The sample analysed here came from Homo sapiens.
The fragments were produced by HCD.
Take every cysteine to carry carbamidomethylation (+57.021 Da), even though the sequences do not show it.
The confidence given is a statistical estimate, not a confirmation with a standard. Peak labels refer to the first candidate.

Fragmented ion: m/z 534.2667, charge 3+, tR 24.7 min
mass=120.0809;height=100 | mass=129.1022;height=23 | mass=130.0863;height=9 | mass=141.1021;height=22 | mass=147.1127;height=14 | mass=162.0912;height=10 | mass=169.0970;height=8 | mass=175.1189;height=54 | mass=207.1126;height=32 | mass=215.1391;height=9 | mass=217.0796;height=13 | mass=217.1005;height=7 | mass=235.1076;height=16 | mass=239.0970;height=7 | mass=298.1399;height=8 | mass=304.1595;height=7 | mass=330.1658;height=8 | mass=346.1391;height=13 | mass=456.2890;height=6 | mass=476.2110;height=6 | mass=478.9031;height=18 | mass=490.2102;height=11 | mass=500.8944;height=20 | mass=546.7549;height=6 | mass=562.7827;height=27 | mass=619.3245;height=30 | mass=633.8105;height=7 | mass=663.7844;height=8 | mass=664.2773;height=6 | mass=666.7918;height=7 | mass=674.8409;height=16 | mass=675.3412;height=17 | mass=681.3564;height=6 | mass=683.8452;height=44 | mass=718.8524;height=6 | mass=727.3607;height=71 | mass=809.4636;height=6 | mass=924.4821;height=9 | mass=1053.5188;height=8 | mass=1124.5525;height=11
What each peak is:
| m/z | ion |
|---|---|
| 120.08 | imm F |
| 727.36 | y12++ |
| 683.85 | y11++ |
| 207.11 | a2 |
| 619.32 | y10++ |
| 562.78 | y9++ |
| 129.10 | y1-H2O |
| 675.34 | y11-H2O++ 13C |
| 235.11 | b2 |
| 674.84 | y11-H2O++ |
| 147.11 | y1 |
| 346.14 | b3-H2O |
| 217.08 | int. SE |
| 1124.55 | y9 |
| 924.48 | y7 |
| 130.09 | y1-NH3 |
| 1053.52 | y8 |
| 330.17 | int. SEL |
| 681.36 | y5 |
First choice: FSELAEDKENYKK
Assignment confidence: 99%
Mods: none
Calculated mass: 1599.7781 Da
Error: +0.1 ppm
Share of listed intensity explained: 66%
Species: Homo sapiens
Neutral mass: 1599.778 Da